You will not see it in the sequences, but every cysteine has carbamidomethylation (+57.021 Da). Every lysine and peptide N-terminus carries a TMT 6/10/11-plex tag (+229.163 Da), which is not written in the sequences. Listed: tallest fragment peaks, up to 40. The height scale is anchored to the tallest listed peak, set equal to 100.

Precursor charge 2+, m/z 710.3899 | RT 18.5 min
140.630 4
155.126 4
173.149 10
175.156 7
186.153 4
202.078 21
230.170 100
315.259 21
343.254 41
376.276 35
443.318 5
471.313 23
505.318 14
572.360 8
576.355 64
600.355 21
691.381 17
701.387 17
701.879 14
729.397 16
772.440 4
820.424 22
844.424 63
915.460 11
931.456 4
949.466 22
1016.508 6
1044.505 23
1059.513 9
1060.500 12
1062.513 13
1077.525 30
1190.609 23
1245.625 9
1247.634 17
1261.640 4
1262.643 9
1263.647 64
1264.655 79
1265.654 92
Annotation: 376.276 is y1+ +K, 505.318 is y2+ +E, 576.355 is y3+ +A, 691.381 is y4+ +D, 820.424 is y5+ +E, 949.466 is y6+ +E, 1077.525 is y7+ +Q, 343.254 is b1+ +L, 471.313 is b2+ +Q, 600.355 is b3+ +E, 729.397 is b4+ +E, 844.424 is b5+ +D, 915.460 is b6+ +A, 1044.505 is b7+ +E, 931.456 is y6-H2O+, 1059.513 is y7-H2O+, 1060.500 is y7-NH3+, 315.259 is a1+, 443.318 is a2+, 572.360 is a3+, 1016.508 is a7+, 701.387 is precursor-H2O++, 701.879 is precursor-NH3++, 230.170 is cleaved tag
Candidate: LQEEDAEK
Certainty: 99%
Formula: C55[13C]8H104N12[15N]2O22 | Calculated mass: 1418.7659 Da | Bond coverage: 7 of 7

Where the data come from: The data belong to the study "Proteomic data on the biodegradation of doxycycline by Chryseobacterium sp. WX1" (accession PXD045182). Species: Chryseobacterium sp. P567. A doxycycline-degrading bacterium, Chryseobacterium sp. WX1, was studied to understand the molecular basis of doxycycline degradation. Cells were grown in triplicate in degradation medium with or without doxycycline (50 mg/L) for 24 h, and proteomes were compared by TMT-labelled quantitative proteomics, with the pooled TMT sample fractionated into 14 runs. Sample conditions: strain: WX1; material: cells; time: 24 h; medium: doxycycline degradation medium. The protease used was trypsin. The spectra come from Orbitrap Exploris 480, and fragmentation was by HCD.